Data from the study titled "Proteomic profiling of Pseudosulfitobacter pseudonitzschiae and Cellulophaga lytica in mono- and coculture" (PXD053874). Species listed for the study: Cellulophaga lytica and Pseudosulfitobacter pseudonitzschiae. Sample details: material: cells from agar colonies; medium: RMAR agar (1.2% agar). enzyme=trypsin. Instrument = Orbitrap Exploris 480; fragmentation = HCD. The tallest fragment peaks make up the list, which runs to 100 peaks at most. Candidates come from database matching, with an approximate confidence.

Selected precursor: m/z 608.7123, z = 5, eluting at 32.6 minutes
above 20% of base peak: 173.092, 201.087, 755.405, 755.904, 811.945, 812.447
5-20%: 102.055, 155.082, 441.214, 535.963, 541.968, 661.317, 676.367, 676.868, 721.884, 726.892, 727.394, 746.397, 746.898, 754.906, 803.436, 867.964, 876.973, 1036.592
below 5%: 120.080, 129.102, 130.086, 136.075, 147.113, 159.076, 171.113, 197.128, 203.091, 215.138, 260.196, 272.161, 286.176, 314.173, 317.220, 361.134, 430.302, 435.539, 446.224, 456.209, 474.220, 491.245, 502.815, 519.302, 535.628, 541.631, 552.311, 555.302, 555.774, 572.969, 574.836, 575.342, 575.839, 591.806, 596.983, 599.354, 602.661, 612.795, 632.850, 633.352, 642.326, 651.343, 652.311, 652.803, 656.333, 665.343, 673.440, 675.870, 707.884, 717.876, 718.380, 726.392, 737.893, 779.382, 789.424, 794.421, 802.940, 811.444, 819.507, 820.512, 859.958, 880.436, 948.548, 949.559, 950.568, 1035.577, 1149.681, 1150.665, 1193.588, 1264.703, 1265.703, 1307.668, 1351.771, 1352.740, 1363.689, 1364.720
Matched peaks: y5 (555.302) | y6 (642.326) | y7 (779.382) | y8 (880.436) | y9^2 (491.245) | y10^2 (555.774) | y11^2 (612.795) | y12^2 (661.317) | y12^3 (441.214) | b11^2 (591.806) | b12^2 (665.343) | b13^2 (721.884) | b15^2 (859.958) | y12-18^2 (652.311) | y12-17^2 (652.803) | b12-18^2 (656.333) | b14-18^2 (794.421) | imm(E) (102.055) | imm(F) (120.080) | imm(Y) (136.075)
Top candidate: KMAPAFNAIHTFLYLPNETTHSGSHVR, strong
PTMs: none
Monoisotopic mass: 3038.5185 Da
Intensity explained: 11%
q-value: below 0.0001
Species: Cellulophaga lytica
Measured neutral mass: 3038.525 Da